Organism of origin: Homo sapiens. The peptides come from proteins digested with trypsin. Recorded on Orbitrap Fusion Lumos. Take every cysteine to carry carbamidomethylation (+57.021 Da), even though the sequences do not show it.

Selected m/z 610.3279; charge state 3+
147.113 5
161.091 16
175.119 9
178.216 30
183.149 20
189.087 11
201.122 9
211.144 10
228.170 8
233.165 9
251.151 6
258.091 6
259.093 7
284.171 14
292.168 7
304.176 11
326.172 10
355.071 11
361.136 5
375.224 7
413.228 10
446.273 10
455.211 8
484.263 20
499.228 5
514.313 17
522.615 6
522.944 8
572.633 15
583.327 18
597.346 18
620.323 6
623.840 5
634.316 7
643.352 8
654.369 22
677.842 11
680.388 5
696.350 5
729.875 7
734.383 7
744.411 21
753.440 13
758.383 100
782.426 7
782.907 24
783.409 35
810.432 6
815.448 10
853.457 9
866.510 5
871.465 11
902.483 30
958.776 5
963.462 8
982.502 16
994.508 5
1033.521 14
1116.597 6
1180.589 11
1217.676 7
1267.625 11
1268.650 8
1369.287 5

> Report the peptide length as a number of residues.
16 residues long.

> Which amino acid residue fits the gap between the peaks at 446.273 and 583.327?
They sit 137.054 apart, and that matches histidine (H) (residue mass 137.059).

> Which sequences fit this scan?
1. LPCQITSYLVAHTLGR (very strong)

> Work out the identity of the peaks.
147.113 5 n/a
161.091 16 n/a
175.119 9 y1
178.216 30 n/a
183.149 20 a2
189.087 11 n/a
201.122 9 n/a
211.144 10 b2
228.170 8 n/a
233.165 9 n/a
251.151 6 n/a
258.091 6 n/a
259.093 7 n/a
284.171 14 n/a
292.168 7 y5++
304.176 11 n/a
326.172 10 n/a
355.071 11 n/a
361.136 5 n/a
375.224 7 n/a
413.228 10 n/a
446.273 10 y4
455.211 8 n/a
484.263 20 n/a
499.228 5 b4
514.313 17 n/a
522.615 6 n/a
522.944 8 n/a
572.633 15 y15+++
583.327 18 y5
597.346 18 n/a
620.323 6 n/a
623.840 5 n/a
634.316 7 n/a
643.352 8 n/a
654.369 22 y6
677.842 11 n/a
680.388 5 n/a
696.350 5 b6-NH3
729.875 7 n/a
734.383 7 b13-NH3++
744.411 21 n/a
753.440 13 y7
758.383 100 n/a
782.426 7 n/a
782.907 24 n/a
783.409 35 n/a
810.432 6 n/a
815.448 10 n/a
853.457 9 n/a
866.510 5 y8
871.465 11 n/a
902.483 30 n/a
958.776 5 n/a
963.462 8 b8
982.502 16 n/a
994.508 5 n/a
1033.521 14 n/a
1116.597 6 y10
1180.589 11 n/a
1217.676 7 y11
1267.625 11 n/a
1268.650 8 n/a
1369.287 5 n/a
Probable second peptide in the scan: RFPLEDIPLDEKEAAQWLHK (4+, m/z 609.57): y1 147.113, y2 284.171, b2 304.176, b4 514.313, b5 643.352, b6 758.383, y6 782.426, b7 871.465